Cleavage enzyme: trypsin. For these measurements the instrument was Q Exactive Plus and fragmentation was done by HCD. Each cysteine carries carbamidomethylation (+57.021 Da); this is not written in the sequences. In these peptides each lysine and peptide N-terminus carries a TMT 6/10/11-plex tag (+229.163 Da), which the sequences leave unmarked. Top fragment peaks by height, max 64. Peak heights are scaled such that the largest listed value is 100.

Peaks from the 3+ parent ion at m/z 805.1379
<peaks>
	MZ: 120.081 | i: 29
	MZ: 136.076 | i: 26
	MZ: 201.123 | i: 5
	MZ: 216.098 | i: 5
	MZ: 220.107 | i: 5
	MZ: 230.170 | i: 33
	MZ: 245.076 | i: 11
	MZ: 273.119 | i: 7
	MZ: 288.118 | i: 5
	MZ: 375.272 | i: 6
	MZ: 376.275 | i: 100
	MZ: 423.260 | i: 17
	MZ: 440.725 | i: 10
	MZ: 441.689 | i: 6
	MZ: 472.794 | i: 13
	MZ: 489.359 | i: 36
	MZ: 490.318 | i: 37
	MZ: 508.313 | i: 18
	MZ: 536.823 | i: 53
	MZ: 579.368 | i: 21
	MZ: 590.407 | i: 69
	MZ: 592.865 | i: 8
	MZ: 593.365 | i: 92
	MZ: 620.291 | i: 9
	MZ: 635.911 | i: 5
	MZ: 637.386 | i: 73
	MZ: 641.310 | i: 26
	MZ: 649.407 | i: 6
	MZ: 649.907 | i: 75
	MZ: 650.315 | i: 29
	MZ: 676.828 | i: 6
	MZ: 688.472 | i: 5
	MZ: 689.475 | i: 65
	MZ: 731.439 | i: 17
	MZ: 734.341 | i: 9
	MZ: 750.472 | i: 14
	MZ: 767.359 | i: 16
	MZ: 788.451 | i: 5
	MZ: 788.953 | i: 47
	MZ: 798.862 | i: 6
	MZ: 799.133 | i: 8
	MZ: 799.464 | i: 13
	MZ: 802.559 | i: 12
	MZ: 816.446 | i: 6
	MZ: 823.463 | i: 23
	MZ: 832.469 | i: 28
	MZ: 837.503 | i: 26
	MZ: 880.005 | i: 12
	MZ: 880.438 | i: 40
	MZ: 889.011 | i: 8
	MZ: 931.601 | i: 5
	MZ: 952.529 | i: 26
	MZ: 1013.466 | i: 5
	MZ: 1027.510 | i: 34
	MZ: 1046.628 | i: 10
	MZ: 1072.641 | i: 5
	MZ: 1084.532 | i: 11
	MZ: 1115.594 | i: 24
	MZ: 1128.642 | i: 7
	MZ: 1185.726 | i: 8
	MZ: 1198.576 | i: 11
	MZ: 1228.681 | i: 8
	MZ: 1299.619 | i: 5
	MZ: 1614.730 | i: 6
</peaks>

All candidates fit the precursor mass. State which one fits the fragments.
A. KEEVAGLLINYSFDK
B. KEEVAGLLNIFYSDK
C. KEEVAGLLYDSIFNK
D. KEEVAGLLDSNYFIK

C

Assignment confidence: very strong
Assigned peaks:
mz,ion
376.275,y1
593.365,b7²⁺
649.907,b8²⁺
637.386,y3
536.823,b6²⁺
788.953,b10²⁺
490.318,y2
230.170,cleaved tag
120.081,imm F
832.469,b11²⁺
952.529,y6
136.076,imm Y
837.503,y5
1115.594,y7
823.463,b11-H2O²⁺
508.313,b5²⁺
423.260,b3²⁺
731.439,b9²⁺
750.472,y4
799.464,p-NH3³⁺
472.794,b4²⁺
880.005,b12-H2O²⁺
1185.726,b7
1228.681,y8
799.133,p-H2O³⁺
889.011,b12²⁺
201.123,int. SI
1072.641,b6
688.472,a2
Probable co-eluting peptide: ENM[Oxidation]FLFGNTADEIVTLK (3+, m/z 806.10): y2 489.359, y3 590.407, b3 620.291, y4 689.475, b4 767.359, y5 802.559, b5 880.438, y6 931.601, b6 1027.510, y7 1046.628, b7 1084.532, b8 1198.576, b9 1299.619, b12 1614.730